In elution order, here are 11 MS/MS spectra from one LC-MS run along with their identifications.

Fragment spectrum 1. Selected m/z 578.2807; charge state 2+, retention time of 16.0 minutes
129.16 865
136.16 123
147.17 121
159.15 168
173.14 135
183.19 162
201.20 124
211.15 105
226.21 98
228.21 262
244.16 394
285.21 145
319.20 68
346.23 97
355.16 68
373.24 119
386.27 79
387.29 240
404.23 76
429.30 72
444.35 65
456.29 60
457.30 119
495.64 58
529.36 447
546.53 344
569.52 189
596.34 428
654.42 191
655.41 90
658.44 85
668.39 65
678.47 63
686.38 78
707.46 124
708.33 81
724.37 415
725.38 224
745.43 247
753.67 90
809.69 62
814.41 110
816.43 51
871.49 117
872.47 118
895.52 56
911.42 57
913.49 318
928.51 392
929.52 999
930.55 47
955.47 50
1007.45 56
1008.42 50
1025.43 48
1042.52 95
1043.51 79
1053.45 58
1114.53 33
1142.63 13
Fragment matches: y(3) 346.23 | y(5) 596.34 | y(6) 724.37 | y(7) 871.49 | y(8) 928.51 | y(9) 1042.52 | b(2) 228.21 | b(3) 285.21 | y(6)-NH3 707.46 | y(8)-NH3 911.42 | y(9)-NH3 1025.43 | b(2)-NH3 211.15 | a(4) 404.23 | prec-H2O²⁺ 569.52 | immonium Y 136.16 | y(6)+i 725.38 | y(9)+i 1043.51
Potential peptides:
1. LNGFQSYNGR: very strong
Explained intensity: 30%

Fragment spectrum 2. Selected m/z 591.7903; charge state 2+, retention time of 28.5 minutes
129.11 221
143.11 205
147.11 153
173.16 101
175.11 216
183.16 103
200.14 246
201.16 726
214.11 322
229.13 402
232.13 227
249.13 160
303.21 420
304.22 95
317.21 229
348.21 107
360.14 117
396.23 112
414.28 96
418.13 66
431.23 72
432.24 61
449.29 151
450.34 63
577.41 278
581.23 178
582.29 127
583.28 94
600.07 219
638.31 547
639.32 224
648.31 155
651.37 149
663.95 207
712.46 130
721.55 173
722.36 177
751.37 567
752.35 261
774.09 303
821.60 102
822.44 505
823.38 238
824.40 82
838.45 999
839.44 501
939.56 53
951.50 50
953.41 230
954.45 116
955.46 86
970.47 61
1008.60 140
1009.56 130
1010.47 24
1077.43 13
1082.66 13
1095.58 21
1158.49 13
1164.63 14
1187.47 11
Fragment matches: y(2) 303.21 | y(3) 418.13 | y(4) 581.23 | y(5) 638.31 | y(6) 751.37 | y(7) 838.45 | y(8) 951.50 | y(9) 1008.60 | y(10) 1095.58 | b(3) 232.13 | b(5) 432.24 | b(3)-H2O 214.11 | b(5)-H2O 414.28 | a(2) 147.11 | a(4) 317.21 | b(2) or y(1) 175.11 | y(5)+i 639.32 | y(6)+i 752.35 | y(7)+i 839.44
Potential peptides:
1. SSGISLGYDQR: very strong
Explained intensity: 44%

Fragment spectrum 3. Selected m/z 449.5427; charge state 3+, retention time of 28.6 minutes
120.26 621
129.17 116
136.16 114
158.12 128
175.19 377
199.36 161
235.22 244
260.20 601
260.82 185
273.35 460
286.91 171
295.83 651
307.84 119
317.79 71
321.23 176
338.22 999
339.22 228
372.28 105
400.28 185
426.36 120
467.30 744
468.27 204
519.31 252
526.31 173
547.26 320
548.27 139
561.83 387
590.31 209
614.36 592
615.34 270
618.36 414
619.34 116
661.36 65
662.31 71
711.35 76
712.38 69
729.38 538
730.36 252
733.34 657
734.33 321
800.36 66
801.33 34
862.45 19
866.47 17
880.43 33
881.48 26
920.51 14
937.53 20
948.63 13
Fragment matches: y(1) 175.19 | y(2) 338.22 | y(3) 467.30 | y(4) 614.36 | y(4)²⁺ 307.84 | y(5) 729.38 | y(6) 800.36 | b(4) 400.28 | b(5) 547.26 | b(6) 618.36 | b(7) 733.34 | b(8) 880.43 | y(1)-NH3 158.12 | y(2)-NH3 321.23 | y(5)-H2O 711.35 | b(8)-H2O 862.45 | a(4) 372.28 | immonium F 120.26 | immonium Y 136.16 | y(3)+i 468.27 | b(5)+i 548.27 | y(4)+i 615.34 | b(6)+i 619.34 | y(5)+i 730.36 | b(7)+i 734.33 | y(6)+i 801.33
Potential peptides:
1. GGREFADFEYR: very strong
Explained intensity: 64%

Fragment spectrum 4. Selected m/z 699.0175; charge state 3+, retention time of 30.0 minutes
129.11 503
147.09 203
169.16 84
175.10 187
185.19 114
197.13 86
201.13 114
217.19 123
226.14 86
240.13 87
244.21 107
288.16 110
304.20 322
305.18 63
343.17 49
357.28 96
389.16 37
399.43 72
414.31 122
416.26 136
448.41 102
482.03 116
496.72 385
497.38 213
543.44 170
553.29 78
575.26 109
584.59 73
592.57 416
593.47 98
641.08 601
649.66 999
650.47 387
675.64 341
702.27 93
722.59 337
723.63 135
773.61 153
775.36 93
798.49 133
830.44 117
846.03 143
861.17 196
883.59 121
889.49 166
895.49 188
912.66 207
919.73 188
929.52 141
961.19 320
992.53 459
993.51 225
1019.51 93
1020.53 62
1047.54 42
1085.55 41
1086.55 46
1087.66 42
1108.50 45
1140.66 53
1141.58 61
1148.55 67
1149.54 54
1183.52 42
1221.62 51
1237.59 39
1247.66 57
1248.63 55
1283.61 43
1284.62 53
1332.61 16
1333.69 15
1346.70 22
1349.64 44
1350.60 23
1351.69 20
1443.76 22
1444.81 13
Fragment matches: y(1) 147.09 | y(2) 244.21 | y(8) 798.49 | y(9) 895.49 | y(9)²⁺ 448.41 | y(10) 992.53 | y(10)²⁺ 496.72 | y(13) 1346.70 | y(17)²⁺ 861.17 | y(18)²⁺ 912.66 | y(19)²⁺ 961.19 | b(2) 175.10 | b(13)²⁺ 649.66 | y(1)-H2O 129.11 | y(2)-H2O 226.14 | b(4)-H2O 357.28 | b(11)-H2O 1085.55 | b(11)-NH3 1086.55 | b(11)-H2O²⁺ 543.44 | b(12)-NH3 1183.52 | y(19)³⁺ or b(13)-NH3²⁺ 641.08 | y(10)+i 993.51
Potential peptides:
1. SSPCSTGEILKPPPPSEGSPK: strong
Explained intensity: 47%

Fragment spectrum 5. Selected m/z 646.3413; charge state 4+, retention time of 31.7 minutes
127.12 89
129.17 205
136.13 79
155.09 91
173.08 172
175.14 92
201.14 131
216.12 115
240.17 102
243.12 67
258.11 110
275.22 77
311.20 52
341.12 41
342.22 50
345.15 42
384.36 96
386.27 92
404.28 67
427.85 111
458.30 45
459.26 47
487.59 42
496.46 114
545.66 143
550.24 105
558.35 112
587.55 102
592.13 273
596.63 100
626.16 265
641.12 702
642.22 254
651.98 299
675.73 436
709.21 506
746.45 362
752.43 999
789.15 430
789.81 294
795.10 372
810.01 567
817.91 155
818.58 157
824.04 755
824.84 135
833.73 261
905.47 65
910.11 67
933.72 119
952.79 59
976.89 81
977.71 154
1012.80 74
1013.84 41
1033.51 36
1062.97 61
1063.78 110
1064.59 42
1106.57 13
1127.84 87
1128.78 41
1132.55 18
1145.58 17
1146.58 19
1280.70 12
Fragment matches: y(1) 175.14 | y(11) 1280.70 | y(11)²⁺ 641.12 | y(11)³⁺ 427.85 | y(14)²⁺ 833.73 | y(16)²⁺ 933.72 | y(17)²⁺ 976.89 | y(18)²⁺ 1012.80 | y(18)³⁺ 675.73 | y(19)²⁺ 1062.97 | y(19)³⁺ 709.21 | y(20)²⁺ 1127.84 | y(20)³⁺ 752.43 | y(21)³⁺ 795.10 | y(22)³⁺ 824.04 | b(2) 201.14 | b(4) 458.30 | b(8) 818.58 | b(9)²⁺ 459.26 | b(11)²⁺ 587.55 | b(3)-H2O 311.20 | a(2) 173.08 | b(12)²⁺ or y(17)³⁺ 651.98
Potential peptides:
1. LSQETASTVQKEPLSSEIPRPER: very strong
Explained intensity: 51%

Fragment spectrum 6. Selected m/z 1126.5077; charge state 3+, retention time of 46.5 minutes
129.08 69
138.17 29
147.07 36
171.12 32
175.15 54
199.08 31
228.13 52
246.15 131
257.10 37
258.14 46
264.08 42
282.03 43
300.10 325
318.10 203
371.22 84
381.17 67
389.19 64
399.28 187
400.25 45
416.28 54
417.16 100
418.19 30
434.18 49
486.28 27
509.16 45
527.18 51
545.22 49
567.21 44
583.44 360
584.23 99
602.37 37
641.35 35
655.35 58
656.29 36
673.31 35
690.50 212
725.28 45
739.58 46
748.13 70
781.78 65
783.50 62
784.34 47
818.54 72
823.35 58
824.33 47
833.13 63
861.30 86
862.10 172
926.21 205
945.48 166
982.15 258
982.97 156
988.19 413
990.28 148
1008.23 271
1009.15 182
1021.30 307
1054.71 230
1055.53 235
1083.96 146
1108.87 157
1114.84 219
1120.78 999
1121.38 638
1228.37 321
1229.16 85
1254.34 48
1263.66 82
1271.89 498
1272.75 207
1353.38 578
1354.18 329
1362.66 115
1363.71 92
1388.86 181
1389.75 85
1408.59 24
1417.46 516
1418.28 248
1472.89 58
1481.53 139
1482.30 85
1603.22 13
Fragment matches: y(1) 175.15 | y(2) 246.15 | y(9)²⁺ 583.44 | y(11)²⁺ 690.50 | y(12)²⁺ 748.13 | y(14)²⁺ 833.13 | y(15)²⁺ 861.30 | y(17)²⁺ 990.28 | y(18)²⁺ 1055.53 | y(21)²⁺ 1228.37 | y(22)²⁺ 1271.89 | y(23)²⁺ 1353.38 | y(24)²⁺ 1388.86 | y(25)²⁺ 1417.46 | y(25)³⁺ 945.48 | y(26)²⁺ 1481.53 | y(26)³⁺ 988.19 | y(28)³⁺ 1054.71 | b(3) 318.10 | b(4) 417.16 | b(5) 545.22 | b(6) 602.37 | b(7) 673.31 | y(2)-H2O 228.13 | y(4)-H2O 486.28 | y(10)-NH3 1263.66 | y(11)-NH3 1362.66 | b(2)-H2O 199.08 | b(3)-H2O 300.10 | b(4)-H2O 399.28 | b(5)-H2O 527.18 | b(7)-H2O 655.35 | b(11)-H2O 1121.38 | a(4) 389.19 | y(16)²⁺ or y(24)³⁺ 926.21 | prec-H2O³⁺ 1120.78 | b(4)-H2O+i 400.25 | b(4)+i 418.19 | y(11)-NH3+i 1363.71
Potential peptides:
1. ESTVQGAYSSEEMKEGGIDVDTFQEREEAR: very strong
Explained intensity: 64%

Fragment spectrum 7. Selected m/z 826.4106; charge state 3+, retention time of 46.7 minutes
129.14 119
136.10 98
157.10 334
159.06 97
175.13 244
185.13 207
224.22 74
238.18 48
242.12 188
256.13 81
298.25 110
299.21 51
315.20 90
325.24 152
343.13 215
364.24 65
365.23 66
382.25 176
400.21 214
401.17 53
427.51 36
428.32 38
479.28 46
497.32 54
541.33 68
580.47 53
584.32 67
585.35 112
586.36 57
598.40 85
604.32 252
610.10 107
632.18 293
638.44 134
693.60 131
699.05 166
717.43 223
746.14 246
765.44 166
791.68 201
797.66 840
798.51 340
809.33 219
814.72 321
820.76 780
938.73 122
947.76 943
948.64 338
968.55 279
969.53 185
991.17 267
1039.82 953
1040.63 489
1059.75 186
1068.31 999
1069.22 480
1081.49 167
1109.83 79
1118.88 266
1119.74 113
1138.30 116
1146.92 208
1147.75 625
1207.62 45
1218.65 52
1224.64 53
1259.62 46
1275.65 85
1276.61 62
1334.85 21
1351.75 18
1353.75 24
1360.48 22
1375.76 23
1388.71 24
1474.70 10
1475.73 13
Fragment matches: y(1) 175.13 | y(6) 604.32 | y(7) 717.43 | y(9) 968.55 | y(10) 1081.49 | y(10)²⁺ 541.33 | y(11) 1218.65 | y(11)²⁺ 610.10 | y(12) 1275.65 | y(12)²⁺ 638.44 | y(13) 1388.71 | y(14) 1475.73 | y(18)²⁺ 947.76 | y(18)³⁺ 632.18 | y(19)²⁺ 991.17 | y(20)²⁺ 1039.82 | y(20)³⁺ 693.60 | y(21)²⁺ 1068.31 | y(22)²⁺ 1118.88 | y(23)²⁺ 1146.92 | y(23)³⁺ 765.44 | y(24)³⁺ 797.66 | b(2) 185.13 | b(3) 242.12 | b(4) 343.13 | b(5) 400.21 | b(6) 497.32 | b(7) 584.32 | b(14) 1259.62 | b(15)²⁺ 699.05 | y(18)-H2O²⁺ 938.73 | y(23)-H2O²⁺ 1138.30 | b(3)-H2O 224.22 | b(4)-H2O 325.24 | b(5)-H2O 382.25 | b(6)-H2O 479.28 | a(4) 315.20 | a(2) or y(1)-H2O 157.10 | prec-H2O³⁺ 820.76 | b(5)+i 401.17 | y(9)+i 969.53 | y(12)+i 1276.61
Potential peptides:
1. SPGTGPSPFSSSLGHINHLGGSLDR: very strong
Explained intensity: 67%

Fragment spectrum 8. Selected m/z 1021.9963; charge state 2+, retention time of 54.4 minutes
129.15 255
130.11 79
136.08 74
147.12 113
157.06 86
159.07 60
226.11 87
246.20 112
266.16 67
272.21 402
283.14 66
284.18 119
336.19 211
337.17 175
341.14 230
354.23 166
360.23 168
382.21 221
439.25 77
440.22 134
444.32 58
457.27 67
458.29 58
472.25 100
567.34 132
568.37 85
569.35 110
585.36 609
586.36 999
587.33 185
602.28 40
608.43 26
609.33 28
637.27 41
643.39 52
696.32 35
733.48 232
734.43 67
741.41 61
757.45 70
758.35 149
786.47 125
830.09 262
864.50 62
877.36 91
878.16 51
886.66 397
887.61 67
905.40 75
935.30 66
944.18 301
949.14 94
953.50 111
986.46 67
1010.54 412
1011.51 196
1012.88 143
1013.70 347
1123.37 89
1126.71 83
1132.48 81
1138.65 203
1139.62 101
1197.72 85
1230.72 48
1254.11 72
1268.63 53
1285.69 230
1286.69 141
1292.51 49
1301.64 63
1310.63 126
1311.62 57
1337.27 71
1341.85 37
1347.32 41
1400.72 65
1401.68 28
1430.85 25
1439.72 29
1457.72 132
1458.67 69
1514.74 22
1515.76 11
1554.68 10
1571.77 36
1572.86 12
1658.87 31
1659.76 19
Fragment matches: y(1) 147.12 | y(2) 246.20 | y(3) 360.23 | y(5) 586.36 | y(6) 733.48 | y(8) 953.50 | y(9) 1010.54 | y(10) 1138.65 | y(11) 1285.69 | y(12) 1400.72 | y(13) 1514.74 | y(14) 1571.77 | y(14)²⁺ 786.47 | y(15) 1658.87 | y(15)²⁺ 830.09 | y(16)²⁺ 886.66 | y(17)²⁺ 944.18 | b(2) 157.06 | b(3) 272.21 | b(5) 472.25 | b(7) 643.39 | b(8) 758.35 | b(9) 905.40 | b(13) 1310.63 | b(14) 1457.72 | b(18)²⁺ 949.14 | y(5)-NH3 569.35 | y(11)-NH3 1268.63 | b(8)-NH3 741.41 | b(13)-H2O 1292.51 | b(14)-H2O 1439.72 | a(5) 444.32 | a(2) or y(1)-H2O 129.15 | prec-H2O²⁺ 1012.88 | immonium Y 136.08 | y(5)+i 587.33 | y(6)+i 734.43 | y(9)+i 1011.51 | y(10)+i 1139.62 | y(11)+i 1286.69 | b(13)+i 1311.62 | y(12)+i 1401.68 | b(14)+i 1458.67 | y(13)+i 1515.76 | y(14)+i 1572.86 | y(15)+i 1659.76
Potential peptides:
1. GVDLSGNDFKGGYFPENVK: very strong
Explained intensity: 61%

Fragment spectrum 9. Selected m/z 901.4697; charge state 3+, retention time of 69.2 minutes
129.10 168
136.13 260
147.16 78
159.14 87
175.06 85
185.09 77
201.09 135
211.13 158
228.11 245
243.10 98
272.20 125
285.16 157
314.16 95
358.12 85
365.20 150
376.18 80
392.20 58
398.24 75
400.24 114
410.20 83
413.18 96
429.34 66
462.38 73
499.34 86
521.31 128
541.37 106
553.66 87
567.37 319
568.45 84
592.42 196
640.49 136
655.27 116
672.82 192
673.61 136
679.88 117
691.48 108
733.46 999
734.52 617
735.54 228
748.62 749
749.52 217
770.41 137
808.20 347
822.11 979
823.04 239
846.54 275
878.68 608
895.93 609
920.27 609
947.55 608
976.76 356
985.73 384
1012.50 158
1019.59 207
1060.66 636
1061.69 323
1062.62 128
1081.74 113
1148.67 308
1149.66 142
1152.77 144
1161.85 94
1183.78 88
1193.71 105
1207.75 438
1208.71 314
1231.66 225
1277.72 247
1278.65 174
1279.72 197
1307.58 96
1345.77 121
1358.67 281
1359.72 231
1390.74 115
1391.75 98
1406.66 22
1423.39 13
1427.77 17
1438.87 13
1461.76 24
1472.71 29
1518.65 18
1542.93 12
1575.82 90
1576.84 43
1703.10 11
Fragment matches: y(1) 175.06 | y(2) 272.20 | y(3) 400.24 | y(4) 499.34 | y(6) 733.46 | y(7) 846.54 | y(8) 947.55 | y(9) 1060.66 | y(10) 1207.75 | y(11)²⁺ 672.82 | y(12) 1472.71 | b(2) 228.11 | b(3) 285.16 | b(6)²⁺ 314.16 | b(10) 1012.50 | b(13) 1358.67 | b(13)²⁺ 679.88 | b(14)²⁺ 748.62 | b(15)²⁺ 822.11 | b(16)²⁺ 878.68 | b(18)²⁺ 985.73 | b(2)-NH3 211.13 | b(4)-NH3 365.20 | b(5)-NH3 462.38 | b(17)-H2O²⁺ 920.27 | b(18)-H2O²⁺ 976.76 | y(6)+i 734.52 | y(9)+i 1061.69 | y(10)+i 1208.71 | b(13)+i 1359.72
Potential peptides:
1. ARGPPFSDLASMQHFITLPHVQPR: very strong
Explained intensity: 58%

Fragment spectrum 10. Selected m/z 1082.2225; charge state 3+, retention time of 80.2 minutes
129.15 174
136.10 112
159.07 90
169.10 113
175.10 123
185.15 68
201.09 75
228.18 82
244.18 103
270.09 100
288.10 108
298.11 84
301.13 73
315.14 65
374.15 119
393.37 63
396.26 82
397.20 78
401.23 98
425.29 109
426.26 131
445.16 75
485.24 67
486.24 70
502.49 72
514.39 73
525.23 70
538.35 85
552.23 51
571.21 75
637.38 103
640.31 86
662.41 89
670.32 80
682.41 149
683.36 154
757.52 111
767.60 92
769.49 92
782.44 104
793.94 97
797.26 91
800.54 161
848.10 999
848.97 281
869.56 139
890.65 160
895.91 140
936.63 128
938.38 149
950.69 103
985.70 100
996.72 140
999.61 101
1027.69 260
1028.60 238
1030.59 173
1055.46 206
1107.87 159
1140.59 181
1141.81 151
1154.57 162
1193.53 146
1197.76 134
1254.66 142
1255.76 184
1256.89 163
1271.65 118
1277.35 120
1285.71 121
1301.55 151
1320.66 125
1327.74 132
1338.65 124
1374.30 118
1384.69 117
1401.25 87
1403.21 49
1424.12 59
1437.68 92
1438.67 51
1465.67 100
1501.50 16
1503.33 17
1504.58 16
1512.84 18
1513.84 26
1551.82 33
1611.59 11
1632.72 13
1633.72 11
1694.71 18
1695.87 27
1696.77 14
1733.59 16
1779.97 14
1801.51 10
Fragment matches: y(1) 175.10 | y(2) 288.10 | y(3) 425.29 | y(4) 538.35 | y(5) 637.38 | y(6) 800.54 | y(9) 1027.69 | y(9)²⁺ 514.39 | y(10) 1140.59 | y(10)²⁺ 571.21 | y(11) 1255.76 | y(12) 1384.69 | y(13) 1512.84 | y(16) 1779.97 | y(16)²⁺ 890.65 | b(2) 228.18 | b(13) 1465.67 | a(13) 1437.68 | y(2)-H2O or y(4)²⁺ 270.09 | immonium Y 136.10 | y(11)+i 1256.89
Potential peptides:
1. VKGPIMSQYDNMTPAVQEDLGGIYVIHLR: very strong
Explained intensity: 23%

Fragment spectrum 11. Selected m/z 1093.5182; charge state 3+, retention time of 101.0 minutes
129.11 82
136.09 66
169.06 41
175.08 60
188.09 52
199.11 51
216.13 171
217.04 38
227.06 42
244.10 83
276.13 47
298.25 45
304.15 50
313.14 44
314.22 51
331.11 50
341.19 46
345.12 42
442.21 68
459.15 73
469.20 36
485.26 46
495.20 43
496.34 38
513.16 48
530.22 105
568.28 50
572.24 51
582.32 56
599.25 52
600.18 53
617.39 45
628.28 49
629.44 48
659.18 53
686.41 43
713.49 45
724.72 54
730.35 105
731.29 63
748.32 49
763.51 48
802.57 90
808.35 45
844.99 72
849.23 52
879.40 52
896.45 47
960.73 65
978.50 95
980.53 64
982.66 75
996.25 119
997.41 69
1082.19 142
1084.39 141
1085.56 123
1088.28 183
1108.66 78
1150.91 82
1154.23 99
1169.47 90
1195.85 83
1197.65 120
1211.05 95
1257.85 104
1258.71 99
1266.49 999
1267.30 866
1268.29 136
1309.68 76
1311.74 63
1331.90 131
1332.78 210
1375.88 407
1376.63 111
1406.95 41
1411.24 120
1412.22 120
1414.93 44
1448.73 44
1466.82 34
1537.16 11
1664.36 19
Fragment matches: y(1) 175.08 | y(2) 276.13 | y(9) 1084.39 | y(10) 1197.65 | y(16)²⁺ 960.73 | y(17)²⁺ 996.25 | y(22)²⁺ 1266.49 | y(23)²⁺ 1331.90 | b(2) 216.13 | b(3) 331.11 | b(4) 459.15 | b(5) 530.22 | b(6) 617.39 | b(7) 748.32 | b(15)²⁺ 808.35 | y(7)-NH3 879.40 | b(2)-NH3 199.11 | b(3)-H2O 313.14 | b(4)-NH3 442.21 | b(5)-NH3 513.16 | b(6)-NH3 600.18 | b(7)-H2O 730.35 | a(2) 188.09 | y(9)+i 1085.56
Potential peptides:
1. NTDQASMPENTVAQKLCHLLGMNVMEFTR: very strong
Explained intensity: 35%

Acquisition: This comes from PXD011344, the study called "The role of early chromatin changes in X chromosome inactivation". This one is from Mus musculus. Proteins were digested with trypsin. MS/MS on Orbitrap Fusion, fragmentation by HCD. Fragment m/z values are accurate only to about 0.5.